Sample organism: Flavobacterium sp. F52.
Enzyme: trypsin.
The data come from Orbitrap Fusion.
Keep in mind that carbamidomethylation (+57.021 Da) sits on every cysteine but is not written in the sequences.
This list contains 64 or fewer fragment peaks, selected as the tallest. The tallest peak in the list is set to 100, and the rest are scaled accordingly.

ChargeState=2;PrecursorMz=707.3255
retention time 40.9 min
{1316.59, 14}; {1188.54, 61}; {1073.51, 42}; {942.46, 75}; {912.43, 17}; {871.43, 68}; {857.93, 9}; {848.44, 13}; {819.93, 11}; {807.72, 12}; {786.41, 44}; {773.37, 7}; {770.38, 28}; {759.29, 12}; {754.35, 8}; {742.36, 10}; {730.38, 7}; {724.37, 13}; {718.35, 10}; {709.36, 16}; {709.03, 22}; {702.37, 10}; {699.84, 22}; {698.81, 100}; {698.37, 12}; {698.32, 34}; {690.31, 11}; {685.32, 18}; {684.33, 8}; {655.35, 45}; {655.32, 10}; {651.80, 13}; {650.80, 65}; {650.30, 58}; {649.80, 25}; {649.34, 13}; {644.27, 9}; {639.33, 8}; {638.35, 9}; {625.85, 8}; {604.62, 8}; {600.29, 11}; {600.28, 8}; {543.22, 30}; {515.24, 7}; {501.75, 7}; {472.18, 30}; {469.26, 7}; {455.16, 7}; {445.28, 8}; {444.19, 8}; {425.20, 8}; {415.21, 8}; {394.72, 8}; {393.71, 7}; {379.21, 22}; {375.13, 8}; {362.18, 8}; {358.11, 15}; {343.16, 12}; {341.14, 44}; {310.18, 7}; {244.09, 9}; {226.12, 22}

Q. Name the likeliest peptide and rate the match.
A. PQDMATDYIGFR
How sure: 99%

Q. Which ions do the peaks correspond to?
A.
- b_2, 226.12
- internal-QD, 244.09
- b_3, 341.14
- y_3-NH3, 362.18
- internal-QDM, 375.13
- y_3, 379.21
- a_4, 444.19
- b_4-NH3, 455.16
- b_4, 472.18
- b_5, 543.22
- b_6, 644.27
- y_11-H2O 2+, 649.80
- y_5, 655.35
- p-H2O 2+, 698.32
- p-NH3 2+, 698.81
- b_7, 759.29
- y_6, 770.38
- y_7, 871.43
- y_8, 942.46
- y_9, 1073.51
- y_10, 1188.54
- y_11, 1316.59

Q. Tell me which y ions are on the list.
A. y3, y5, y6, y7, y8, y9, y10 and y11.

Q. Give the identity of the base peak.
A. m/z 698.81 corresponds to p-NH3 2+, i.e. the whole peptide after loss of ammonia.

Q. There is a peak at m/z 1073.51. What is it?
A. m/z 1073.51 is labelled y_9, which refers to the last 9 residues (MATDYIGFR), charge 1+.